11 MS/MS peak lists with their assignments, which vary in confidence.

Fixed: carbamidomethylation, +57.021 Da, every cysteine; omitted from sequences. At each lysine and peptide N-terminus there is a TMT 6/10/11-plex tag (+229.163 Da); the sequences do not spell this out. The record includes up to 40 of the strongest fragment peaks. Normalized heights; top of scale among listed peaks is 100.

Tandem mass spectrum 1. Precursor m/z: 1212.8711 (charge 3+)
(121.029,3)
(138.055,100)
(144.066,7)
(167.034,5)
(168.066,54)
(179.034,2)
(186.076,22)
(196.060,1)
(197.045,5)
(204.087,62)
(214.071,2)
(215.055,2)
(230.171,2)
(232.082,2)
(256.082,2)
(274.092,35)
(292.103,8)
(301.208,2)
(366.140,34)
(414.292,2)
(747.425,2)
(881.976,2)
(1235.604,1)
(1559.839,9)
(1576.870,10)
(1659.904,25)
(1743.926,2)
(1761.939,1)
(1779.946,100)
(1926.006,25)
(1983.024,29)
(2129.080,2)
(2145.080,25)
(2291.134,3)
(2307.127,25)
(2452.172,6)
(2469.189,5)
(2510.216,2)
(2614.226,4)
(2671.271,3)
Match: ALGFEN(+2059.73)ATQALGR 0.90
Backbone bonds with an ion: 3 of 12
Explained peaks: 138.055 HexNAc fragment, 144.066 HexNAc fragment, 168.066 HexNAc-2H2O, 186.076 HexNAc-H2O, 204.087 HexNAc, 230.171 cleaved tag, 274.092 NeuAc-H2O, 292.103 NeuAc, 301.208 b1, 366.140 HexHexNAc, 414.292 b2, 747.425 b5, 1576.870 Y0, 1779.946 Y1, 1926.006 Y1+Fuc, 1983.024 Y2, 2129.080 Y2+Fuc, 2145.080 Y3, 2307.127 Y4, 2469.189 Y5

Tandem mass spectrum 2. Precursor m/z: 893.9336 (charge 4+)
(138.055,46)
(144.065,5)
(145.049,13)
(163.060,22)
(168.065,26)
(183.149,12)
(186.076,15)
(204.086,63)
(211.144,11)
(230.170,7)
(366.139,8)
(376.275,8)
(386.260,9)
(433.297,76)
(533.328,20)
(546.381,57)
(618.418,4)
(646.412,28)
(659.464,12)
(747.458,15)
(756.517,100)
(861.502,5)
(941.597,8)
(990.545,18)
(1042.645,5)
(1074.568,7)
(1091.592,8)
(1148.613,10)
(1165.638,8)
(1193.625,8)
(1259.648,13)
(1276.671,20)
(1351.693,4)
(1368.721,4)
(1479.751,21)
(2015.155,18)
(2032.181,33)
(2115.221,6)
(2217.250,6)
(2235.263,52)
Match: GVFITN(+1540.53)ETGQPLIGK 0.90
Backbone bonds with an ion: 13 of 14
Explained peaks: 138.055 HexNAc fragment, 144.065 HexNAc fragment, 168.065 HexNAc-2H2O, 183.149 PL-CO internal, 186.076 HexNAc-H2O, 204.086 HexNAc, 211.144 PL internal, 230.170 cleaved tag, 366.139 HexHexNAc, 376.275 y1, 386.260 b2, 433.297 y2, 533.328 b3, 546.381 y3, 618.418 a4, 646.412 b4, 659.464 y4, 747.458 b5, 756.517 y5, 861.502 b6, 941.597 y7, 990.545 b7, 1042.645 y8, 1074.568 b8-NH3, 1091.592 b8, 1148.613 b9, 1259.648 b10-NH3, 1276.671 b10, 2032.181 Y0, 2235.263 Y1

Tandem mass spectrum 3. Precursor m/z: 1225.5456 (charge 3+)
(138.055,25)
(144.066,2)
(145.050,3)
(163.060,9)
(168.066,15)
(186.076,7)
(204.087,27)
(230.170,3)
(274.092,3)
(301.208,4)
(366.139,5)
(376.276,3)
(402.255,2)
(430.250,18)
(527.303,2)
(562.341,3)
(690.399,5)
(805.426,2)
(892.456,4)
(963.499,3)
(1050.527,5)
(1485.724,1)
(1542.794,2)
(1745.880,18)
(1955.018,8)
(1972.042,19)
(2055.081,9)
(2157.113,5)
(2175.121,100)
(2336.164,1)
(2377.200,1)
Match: AEPPLN(+1702.58)ASASDQGEK 0.90
Backbone bonds with an ion: 10 of 14
Explained peaks: 138.055 HexNAc fragment, 144.066 HexNAc fragment, 168.066 HexNAc-2H2O, 186.076 HexNAc-H2O, 204.087 HexNAc, 230.170 cleaved tag, 301.208 b1, 366.139 HexHexNAc, 376.276 y1, 402.255 a2, 430.250 b2, 527.303 b3, 562.341 y3, 690.399 y4, 805.426 y5, 892.456 y6, 963.499 y7, 1050.527 y8, 1542.794 y13, 1972.042 Y0, 2175.121 Y1

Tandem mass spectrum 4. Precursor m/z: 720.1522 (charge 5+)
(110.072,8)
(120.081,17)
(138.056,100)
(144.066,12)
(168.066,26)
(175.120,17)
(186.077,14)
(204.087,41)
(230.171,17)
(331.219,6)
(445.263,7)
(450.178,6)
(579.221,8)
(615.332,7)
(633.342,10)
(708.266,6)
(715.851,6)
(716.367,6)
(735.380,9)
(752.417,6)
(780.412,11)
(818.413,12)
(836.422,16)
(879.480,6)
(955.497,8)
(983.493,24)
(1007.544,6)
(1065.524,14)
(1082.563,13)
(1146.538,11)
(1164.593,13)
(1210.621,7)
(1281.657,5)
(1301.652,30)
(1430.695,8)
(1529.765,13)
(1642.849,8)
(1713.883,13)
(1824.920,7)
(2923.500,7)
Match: no reliable match

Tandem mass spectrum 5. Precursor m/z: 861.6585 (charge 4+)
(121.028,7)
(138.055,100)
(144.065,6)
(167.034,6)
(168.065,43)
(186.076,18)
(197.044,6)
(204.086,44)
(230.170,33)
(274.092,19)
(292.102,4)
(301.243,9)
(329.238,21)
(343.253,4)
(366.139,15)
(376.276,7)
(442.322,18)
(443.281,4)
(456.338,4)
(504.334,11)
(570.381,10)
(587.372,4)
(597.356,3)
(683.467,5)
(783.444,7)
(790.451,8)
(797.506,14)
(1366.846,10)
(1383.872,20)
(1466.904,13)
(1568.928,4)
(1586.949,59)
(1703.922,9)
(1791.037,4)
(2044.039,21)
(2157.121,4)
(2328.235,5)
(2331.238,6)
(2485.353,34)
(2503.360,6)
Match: LLNINPNK carrying about 2060 Da of N-glycan of unsettled composition 0.90
Explained peaks: 138.055 HexNAc fragment, 144.065 HexNAc fragment, 168.065 HexNAc-2H2O, 186.076 HexNAc-H2O, 204.086 HexNAc, 230.170 cleaved tag, 274.092 NeuAc-H2O, 292.102 NeuAc, 343.253 b1, 366.139 HexHexNAc, 376.276 y1, 456.338 b2, 570.381 b3, 587.372 y3, 683.467 b4, 797.506 b5, 1383.872 Y0, 1586.949 Y1

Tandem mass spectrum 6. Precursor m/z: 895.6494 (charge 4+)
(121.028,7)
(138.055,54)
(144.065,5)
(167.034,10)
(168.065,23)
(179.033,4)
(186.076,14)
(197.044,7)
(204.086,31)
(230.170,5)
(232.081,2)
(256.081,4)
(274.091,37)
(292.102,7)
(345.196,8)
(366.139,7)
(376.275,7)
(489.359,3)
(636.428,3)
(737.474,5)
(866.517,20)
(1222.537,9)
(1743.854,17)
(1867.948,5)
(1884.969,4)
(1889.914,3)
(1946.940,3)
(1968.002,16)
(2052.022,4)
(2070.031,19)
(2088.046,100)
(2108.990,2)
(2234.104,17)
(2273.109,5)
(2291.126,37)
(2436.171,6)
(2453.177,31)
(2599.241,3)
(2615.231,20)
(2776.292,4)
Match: no confident match

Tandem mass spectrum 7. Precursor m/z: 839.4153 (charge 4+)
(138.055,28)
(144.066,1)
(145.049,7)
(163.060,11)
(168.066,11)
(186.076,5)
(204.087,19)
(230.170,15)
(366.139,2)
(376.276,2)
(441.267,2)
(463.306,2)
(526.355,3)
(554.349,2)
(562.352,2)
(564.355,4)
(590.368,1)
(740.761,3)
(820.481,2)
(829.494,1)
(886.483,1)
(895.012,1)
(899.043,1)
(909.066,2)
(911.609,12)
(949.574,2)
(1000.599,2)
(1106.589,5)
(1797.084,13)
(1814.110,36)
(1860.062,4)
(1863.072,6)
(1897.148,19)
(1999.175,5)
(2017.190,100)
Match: GPGIKPN(+1540.53)QTSK 0.90
Backbone bonds with an ion: 6 of 10
Explained peaks: 138.055 HexNAc fragment, 144.066 HexNAc fragment, 168.066 HexNAc-2H2O, 186.076 HexNAc-H2O, 204.087 HexNAc, 230.170 cleaved tag, 366.139 HexHexNAc, 376.276 y1, 441.267 b3, 463.306 y2, 526.355 a4, 554.349 b4, 564.355 y3, 740.761 Y2^3, 886.483 y6-NH3, 911.609 b5, 1814.110 Y0, 2017.190 Y1

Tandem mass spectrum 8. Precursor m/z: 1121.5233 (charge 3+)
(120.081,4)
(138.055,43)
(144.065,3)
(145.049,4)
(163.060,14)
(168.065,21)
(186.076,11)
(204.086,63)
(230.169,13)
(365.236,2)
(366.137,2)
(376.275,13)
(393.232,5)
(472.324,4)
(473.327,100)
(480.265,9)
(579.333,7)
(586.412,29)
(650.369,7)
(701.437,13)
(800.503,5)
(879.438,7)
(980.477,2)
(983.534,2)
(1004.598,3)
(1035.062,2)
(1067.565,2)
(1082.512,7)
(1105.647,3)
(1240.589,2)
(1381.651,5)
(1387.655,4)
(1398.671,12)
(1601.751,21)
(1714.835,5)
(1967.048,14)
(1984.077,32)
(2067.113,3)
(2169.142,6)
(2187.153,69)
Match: YSVAN(+1378.48)DTGFVDIPK 0.90
Backbone bonds with an ion: 11 of 13
Explained peaks: 120.081 imm F, 138.055 HexNAc fragment, 144.065 HexNAc fragment, 168.065 HexNAc-2H2O, 186.076 HexNAc-H2O, 204.086 HexNAc, 230.169 cleaved tag, 365.236 a1, 366.137 HexHexNAc, 376.275 y1, 393.232 b1, 473.327 y2, 480.265 b2, 579.333 b3, 586.412 y3, 650.369 b4, 701.437 y4, 800.503 y5, 879.438 b6, 980.477 b7, 1004.598 y7, 1105.647 y8, 1381.651 b11-NH3, 1398.671 b11, 1984.077 Y0, 2187.153 Y1

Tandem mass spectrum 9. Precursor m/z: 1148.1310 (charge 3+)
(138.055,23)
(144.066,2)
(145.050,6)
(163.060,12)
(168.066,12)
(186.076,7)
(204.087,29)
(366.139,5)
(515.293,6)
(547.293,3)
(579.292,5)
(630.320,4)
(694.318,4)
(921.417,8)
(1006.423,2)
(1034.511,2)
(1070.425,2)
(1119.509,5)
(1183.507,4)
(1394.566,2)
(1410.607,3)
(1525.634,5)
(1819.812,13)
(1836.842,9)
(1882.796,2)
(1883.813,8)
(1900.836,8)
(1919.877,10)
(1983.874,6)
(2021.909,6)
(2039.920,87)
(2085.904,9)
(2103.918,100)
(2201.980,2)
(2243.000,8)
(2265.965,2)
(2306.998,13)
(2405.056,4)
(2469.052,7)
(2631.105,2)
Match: N(+1540.53)VCDICTDDLM(+15.99)GSR with an M+1 precursor 0.90
Backbone bonds with an ion: 4 of 13
Explained peaks: 138.055 HexNAc fragment, 144.066 HexNAc fragment, 168.066 HexNAc-2H2O, 186.076 HexNAc-H2O, 204.087 HexNAc, 366.139 HexHexNAc, 515.293 y5-CH4SO, 579.292 y5, 630.320 y6-CH4SO, 694.318 y6, 1006.423 y9-CH4SO, 1070.425 y9, 1119.509 y10-CH4SO, 1183.507 y10, 1394.566 y12-CH4SO, 1900.836 Y0, 2103.918 Y1, 2306.998 Y2, 2469.052 Y3, 2631.105 Y4

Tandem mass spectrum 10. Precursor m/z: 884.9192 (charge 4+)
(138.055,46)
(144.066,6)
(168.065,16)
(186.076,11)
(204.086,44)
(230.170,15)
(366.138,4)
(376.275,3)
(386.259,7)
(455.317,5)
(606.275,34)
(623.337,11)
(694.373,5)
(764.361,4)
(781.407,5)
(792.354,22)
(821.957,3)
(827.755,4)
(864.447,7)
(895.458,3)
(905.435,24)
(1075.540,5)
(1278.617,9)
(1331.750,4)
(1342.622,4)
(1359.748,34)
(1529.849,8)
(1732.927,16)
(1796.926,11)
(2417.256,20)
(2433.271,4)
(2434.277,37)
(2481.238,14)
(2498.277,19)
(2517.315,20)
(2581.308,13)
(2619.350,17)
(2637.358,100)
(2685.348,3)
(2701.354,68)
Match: TCDWLPKPNM(+15.99)SASCK with an N-glycan of about 1038 Da, composition not settled 0.90
Explained peaks: 138.055 HexNAc fragment, 144.066 HexNAc fragment, 168.065 HexNAc-2H2O, 186.076 HexNAc-H2O, 204.086 HexNAc, 230.170 cleaved tag, 366.138 HexHexNAc, 376.275 y1, 455.317 PK internal, 606.275 b3, 623.337 y3, 694.373 y4, 764.361 a4, 781.407 y5, 792.354 b4, 864.447 y6-CH4SO, 905.435 b5, 1075.540 y14-H2O^2, 1331.750 a7, 1359.748 b7, 1529.849 y10-CH4SO, 2498.277 Y0, 2701.354 Y1

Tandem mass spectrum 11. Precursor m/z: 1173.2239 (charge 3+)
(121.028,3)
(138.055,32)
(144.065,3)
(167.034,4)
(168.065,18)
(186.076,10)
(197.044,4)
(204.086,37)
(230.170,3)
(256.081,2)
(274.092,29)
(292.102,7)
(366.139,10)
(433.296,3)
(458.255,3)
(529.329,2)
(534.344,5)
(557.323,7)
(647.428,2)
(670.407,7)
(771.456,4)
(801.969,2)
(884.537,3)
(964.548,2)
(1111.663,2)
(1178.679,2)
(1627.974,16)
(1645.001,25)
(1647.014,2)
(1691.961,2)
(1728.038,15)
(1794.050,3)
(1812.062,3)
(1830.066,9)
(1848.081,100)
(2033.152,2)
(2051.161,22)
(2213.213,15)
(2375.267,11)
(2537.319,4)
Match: NNVITLN(+1872.65)ITGK 0.90
Backbone bonds with an ion: 8 of 10
Explained peaks: 138.055 HexNAc fragment, 144.065 HexNAc fragment, 168.065 HexNAc-2H2O, 186.076 HexNAc-H2O, 204.086 HexNAc, 230.170 cleaved tag, 274.092 NeuAc-H2O, 292.102 NeuAc, 366.139 HexHexNAc, 433.296 y2, 458.255 b2, 529.329 a3, 534.344 y3, 557.323 b3, 647.428 y4, 670.407 b4, 771.456 b5, 884.537 b6, 1111.663 b8, 1645.001 Y0, 1848.081 Y1, 2051.161 Y2, 2213.213 Y3, 2375.267 Y4, 2537.319 Y5

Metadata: Sampled organism(s): Homo sapiens. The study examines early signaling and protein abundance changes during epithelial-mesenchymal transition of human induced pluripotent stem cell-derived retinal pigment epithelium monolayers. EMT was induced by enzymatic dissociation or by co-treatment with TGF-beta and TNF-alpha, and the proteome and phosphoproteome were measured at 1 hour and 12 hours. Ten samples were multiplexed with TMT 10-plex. Digestion enzyme: trypsin. Spectrometer: Q Exactive. Peaks come from MaxQuant's processed lists, in which most multiply charged fragments are given as 1+.